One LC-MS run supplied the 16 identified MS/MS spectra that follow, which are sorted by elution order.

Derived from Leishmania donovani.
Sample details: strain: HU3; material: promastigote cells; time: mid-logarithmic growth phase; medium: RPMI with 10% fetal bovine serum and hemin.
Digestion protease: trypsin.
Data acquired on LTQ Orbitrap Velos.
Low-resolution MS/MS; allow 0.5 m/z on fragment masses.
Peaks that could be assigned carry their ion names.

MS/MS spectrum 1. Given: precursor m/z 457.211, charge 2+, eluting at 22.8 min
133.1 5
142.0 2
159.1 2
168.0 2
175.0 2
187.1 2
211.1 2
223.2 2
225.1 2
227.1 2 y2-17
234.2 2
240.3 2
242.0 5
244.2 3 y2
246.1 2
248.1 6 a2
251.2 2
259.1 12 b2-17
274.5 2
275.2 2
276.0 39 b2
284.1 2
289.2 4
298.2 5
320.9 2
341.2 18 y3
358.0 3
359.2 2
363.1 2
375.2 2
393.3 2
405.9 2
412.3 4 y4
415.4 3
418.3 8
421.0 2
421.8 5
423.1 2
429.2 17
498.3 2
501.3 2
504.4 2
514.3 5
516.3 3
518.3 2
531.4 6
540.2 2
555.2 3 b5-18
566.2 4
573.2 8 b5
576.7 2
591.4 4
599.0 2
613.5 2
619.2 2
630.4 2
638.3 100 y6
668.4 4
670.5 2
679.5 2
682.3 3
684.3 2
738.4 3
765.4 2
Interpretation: DC[Carbamidomethyl]PEAPPK [secure, 98%]
Elemental formula: C38H60N10O14S; From protein: Poly-zinc finger protein 2, putative (CGC20_29070, A0A3S5H821)

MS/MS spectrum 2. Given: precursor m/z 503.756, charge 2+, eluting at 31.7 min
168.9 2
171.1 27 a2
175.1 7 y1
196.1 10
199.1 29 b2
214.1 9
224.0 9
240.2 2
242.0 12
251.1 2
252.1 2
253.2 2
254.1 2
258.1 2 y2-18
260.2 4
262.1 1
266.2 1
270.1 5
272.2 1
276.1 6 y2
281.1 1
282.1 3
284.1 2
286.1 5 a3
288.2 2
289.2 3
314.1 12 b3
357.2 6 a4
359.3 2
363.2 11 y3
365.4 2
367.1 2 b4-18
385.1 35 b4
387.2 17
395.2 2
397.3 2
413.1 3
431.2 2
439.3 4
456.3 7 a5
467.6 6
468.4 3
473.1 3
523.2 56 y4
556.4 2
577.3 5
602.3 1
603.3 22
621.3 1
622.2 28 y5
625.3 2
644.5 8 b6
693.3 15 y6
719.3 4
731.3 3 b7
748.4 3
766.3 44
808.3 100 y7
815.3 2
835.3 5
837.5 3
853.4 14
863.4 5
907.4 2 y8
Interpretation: VVDAVC[Carbamidomethyl]STR [secure, 99%]
Elemental formula: C40H71N13O15S

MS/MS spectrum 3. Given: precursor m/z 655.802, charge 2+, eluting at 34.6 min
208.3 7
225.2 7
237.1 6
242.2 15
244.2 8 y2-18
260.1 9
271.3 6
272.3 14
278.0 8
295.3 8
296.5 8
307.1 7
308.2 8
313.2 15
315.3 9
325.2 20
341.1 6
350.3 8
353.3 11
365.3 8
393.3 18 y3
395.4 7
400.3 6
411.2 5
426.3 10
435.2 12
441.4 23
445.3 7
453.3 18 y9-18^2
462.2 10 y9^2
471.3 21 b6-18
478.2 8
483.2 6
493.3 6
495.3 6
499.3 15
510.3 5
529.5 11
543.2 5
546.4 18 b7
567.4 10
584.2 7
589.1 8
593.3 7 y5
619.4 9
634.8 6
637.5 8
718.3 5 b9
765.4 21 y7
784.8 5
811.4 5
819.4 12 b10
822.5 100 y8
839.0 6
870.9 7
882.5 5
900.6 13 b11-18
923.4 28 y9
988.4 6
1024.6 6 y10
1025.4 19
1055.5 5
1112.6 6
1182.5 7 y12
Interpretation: AGASTTGGDTVMDK [secure, 99%]
Elemental formula: C51H87N15O23S; From protein: Uncharacterized protein (CGC20_5970, A0A504XAJ6)

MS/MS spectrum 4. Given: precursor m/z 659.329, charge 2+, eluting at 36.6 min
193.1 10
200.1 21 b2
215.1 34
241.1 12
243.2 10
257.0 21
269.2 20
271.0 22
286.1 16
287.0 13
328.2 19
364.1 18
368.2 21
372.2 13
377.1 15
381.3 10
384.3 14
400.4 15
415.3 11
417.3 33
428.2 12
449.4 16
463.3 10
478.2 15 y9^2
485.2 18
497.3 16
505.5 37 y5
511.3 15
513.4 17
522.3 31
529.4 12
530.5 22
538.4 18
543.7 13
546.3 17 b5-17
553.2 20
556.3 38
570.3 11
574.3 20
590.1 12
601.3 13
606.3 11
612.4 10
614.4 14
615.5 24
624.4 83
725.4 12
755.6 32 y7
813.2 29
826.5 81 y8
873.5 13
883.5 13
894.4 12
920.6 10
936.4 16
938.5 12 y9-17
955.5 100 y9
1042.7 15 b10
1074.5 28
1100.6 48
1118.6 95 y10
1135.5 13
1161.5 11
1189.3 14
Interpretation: AQYEALHTGAEK [secure, 99%]
Elemental formula: C57H88N16O20

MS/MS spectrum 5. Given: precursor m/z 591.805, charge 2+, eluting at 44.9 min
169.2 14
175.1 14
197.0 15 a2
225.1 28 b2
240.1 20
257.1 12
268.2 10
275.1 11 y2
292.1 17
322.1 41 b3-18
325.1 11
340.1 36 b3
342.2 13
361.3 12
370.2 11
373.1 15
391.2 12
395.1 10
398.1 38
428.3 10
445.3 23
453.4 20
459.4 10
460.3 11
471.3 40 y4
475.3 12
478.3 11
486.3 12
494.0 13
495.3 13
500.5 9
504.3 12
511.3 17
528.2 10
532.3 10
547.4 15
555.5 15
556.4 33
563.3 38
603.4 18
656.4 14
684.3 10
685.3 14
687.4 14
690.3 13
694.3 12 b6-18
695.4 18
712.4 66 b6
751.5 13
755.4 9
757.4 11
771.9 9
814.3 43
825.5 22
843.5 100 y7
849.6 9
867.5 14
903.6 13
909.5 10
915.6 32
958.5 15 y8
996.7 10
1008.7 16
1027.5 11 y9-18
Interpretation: HSDPQFPVQK [probable, 90%]
Elemental formula: C53H79N15O16; From protein: Leucine carboxyl methyltransferase 1 (CGC20_29870, A0A3Q8IGT9)

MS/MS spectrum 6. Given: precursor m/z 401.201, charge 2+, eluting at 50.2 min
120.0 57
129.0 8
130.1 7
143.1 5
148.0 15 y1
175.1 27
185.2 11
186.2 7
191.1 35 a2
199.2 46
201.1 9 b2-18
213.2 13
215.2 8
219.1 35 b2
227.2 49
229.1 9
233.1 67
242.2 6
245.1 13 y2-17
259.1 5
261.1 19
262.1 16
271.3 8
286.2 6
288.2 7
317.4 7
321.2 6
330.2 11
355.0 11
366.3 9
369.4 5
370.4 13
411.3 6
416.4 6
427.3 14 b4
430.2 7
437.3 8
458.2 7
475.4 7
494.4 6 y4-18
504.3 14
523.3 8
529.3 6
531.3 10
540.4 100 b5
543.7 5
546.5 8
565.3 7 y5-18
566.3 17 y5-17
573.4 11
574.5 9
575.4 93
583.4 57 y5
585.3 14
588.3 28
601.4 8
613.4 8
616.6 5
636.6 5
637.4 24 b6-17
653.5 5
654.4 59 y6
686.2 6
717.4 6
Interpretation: FAAHLNE [probable, 95%]
Elemental formula: C36H52N10O11

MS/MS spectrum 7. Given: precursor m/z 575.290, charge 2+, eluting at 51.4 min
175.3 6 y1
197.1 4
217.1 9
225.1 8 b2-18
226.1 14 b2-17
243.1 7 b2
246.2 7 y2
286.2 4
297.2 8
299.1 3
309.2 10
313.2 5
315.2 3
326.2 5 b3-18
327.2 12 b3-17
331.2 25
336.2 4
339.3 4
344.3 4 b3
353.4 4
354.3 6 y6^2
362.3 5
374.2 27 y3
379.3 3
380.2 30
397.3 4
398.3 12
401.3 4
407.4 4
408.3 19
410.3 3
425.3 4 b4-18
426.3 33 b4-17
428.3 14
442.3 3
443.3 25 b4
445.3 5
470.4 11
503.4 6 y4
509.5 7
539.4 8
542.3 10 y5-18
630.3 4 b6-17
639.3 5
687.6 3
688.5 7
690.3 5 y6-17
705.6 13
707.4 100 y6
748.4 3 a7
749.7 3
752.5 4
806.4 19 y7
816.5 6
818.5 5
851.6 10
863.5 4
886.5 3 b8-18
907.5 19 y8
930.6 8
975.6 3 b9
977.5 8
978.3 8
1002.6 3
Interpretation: QNTVFGEQAR [secure, 99%]
Elemental formula: C48H76N16O17

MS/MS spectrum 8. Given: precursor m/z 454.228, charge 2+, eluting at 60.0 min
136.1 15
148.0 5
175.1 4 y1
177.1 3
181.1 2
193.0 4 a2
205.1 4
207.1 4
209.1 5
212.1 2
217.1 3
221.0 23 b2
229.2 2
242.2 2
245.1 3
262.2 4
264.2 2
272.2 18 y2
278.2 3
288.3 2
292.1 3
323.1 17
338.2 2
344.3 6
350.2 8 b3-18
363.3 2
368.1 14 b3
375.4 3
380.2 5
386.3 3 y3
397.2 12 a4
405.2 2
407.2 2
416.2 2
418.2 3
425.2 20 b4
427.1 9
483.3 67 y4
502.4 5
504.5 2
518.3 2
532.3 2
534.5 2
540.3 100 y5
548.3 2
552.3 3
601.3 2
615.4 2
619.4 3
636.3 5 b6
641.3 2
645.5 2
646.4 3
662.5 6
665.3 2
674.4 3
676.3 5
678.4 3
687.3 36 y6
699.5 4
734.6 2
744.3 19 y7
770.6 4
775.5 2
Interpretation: YGFGPNPR [secure, 99%]
Elemental formula: C42H58N12O11; From protein: Serine/threonine-protein phosphatase (CGC20_24540, A0A3S5H5F8)

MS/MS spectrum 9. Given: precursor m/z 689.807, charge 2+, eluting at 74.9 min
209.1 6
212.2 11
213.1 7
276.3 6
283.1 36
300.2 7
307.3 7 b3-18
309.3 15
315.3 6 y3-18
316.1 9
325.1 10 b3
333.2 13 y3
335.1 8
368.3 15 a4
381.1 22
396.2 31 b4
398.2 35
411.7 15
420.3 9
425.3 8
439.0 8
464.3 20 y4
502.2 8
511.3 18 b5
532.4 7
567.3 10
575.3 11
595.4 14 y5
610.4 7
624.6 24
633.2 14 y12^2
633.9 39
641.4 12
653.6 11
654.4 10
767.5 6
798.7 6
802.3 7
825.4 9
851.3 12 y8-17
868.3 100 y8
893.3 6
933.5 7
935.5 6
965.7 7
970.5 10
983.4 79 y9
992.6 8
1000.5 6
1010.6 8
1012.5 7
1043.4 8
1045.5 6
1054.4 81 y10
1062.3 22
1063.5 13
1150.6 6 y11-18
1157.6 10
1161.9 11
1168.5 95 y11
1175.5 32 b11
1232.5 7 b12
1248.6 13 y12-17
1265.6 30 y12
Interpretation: IPNADGESMMEGK [secure, 99%]
Elemental formula: C55H91N15O22S2

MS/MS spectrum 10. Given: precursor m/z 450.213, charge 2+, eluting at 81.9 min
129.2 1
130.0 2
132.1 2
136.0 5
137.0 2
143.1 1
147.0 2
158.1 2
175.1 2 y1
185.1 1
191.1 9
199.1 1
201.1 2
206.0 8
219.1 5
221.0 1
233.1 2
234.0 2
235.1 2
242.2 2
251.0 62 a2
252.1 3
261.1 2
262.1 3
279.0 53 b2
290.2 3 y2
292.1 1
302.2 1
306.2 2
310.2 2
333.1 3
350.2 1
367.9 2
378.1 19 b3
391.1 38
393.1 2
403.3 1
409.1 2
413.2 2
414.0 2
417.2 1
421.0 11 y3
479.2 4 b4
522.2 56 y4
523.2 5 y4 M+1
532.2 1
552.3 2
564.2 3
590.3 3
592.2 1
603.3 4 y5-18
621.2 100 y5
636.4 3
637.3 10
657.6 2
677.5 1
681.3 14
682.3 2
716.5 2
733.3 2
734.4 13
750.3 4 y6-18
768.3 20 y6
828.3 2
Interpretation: MFVTMDR [secure, 99%]
Elemental formula: C38H62N10O11S2

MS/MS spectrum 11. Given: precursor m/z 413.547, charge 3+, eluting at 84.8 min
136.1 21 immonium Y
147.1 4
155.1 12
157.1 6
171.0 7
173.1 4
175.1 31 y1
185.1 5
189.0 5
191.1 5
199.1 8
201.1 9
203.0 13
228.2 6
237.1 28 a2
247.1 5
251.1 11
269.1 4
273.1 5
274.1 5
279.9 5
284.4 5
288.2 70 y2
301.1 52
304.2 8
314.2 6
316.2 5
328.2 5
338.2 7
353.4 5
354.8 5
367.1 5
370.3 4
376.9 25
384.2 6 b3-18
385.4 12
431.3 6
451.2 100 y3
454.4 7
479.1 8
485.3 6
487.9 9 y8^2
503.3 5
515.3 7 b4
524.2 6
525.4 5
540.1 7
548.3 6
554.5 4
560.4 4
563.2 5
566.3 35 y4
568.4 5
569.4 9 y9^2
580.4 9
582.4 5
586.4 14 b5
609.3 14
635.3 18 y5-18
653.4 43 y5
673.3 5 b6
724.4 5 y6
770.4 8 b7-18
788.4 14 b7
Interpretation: TYHIASDYLR [secure, 99%]
Elemental formula: C56H83N15O17

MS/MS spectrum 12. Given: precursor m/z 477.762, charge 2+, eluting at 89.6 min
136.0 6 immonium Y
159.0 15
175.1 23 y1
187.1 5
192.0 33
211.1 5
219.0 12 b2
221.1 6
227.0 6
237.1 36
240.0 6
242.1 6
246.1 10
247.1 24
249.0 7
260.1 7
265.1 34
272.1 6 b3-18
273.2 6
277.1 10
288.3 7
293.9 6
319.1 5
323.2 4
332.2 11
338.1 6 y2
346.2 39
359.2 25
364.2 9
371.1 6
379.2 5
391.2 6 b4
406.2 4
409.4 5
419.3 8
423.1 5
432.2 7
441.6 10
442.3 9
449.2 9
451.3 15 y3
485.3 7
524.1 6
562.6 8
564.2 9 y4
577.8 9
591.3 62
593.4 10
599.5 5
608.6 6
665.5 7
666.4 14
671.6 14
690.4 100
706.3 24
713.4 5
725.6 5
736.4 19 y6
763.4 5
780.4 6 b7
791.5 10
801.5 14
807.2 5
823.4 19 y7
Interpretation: MSATLLYR [probable, 90%]
Elemental formula: C42H71N11O12S

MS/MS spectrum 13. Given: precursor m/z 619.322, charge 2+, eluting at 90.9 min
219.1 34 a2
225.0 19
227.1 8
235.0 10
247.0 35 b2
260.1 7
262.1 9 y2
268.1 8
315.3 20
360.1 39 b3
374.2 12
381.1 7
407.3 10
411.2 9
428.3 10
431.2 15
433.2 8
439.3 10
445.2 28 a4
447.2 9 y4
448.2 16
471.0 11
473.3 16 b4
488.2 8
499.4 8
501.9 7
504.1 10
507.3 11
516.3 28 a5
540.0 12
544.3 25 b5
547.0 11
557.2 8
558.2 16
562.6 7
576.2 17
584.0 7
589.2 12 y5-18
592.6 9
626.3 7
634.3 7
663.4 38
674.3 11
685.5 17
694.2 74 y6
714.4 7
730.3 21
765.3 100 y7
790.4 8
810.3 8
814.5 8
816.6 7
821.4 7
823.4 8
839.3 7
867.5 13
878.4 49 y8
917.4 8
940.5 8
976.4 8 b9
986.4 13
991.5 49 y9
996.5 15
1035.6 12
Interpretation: FVILASC[Carbamidomethyl]GQDK [secure, 99%]
Elemental formula: C54H88N14O17S

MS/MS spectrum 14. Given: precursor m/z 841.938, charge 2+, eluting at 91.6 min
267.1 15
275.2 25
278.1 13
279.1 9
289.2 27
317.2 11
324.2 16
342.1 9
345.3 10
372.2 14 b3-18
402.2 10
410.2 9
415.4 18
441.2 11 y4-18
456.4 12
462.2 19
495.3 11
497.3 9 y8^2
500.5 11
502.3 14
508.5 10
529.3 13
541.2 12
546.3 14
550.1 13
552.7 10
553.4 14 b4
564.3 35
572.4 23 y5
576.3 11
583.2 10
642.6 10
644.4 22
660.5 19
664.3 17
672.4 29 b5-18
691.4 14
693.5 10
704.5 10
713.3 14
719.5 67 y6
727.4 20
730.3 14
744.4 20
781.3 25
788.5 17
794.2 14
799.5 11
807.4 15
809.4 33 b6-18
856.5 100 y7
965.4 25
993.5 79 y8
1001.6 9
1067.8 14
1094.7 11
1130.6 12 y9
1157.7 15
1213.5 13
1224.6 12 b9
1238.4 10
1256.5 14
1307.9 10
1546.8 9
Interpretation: EFLYHHHFLQVGR [secure, 99%]
Elemental formula: C80H111N23O18

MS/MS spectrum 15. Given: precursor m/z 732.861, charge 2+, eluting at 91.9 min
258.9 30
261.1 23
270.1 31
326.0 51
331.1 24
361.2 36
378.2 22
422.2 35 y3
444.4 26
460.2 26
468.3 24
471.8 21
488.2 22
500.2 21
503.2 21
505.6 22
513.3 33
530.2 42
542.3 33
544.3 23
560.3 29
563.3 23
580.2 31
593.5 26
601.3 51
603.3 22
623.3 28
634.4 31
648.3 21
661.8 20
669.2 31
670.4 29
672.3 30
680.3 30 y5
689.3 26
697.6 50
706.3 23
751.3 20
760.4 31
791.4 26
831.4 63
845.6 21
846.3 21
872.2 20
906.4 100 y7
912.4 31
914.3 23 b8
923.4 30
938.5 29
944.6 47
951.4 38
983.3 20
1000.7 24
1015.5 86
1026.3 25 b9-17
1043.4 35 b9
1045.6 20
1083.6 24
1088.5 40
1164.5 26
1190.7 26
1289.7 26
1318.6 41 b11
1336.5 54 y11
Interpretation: KGMELPEEEFQK [secure, 98%]
Elemental formula: C64H101N15O22S

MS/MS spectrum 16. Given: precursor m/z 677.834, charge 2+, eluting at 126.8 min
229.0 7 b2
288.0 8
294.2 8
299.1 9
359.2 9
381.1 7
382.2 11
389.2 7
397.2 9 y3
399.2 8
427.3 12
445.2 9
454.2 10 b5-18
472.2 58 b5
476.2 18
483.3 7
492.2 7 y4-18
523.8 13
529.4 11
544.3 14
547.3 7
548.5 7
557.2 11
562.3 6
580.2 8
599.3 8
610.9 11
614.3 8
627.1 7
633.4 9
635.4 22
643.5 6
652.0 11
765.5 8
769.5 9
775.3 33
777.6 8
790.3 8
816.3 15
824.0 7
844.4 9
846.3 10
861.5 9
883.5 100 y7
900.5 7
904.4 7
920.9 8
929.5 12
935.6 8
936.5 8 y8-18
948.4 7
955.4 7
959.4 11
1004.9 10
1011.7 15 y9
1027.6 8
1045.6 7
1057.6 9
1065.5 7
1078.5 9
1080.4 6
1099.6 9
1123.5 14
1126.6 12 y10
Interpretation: LDDGAPFELYSK [probable, 90%]
Elemental formula: C62H91N13O21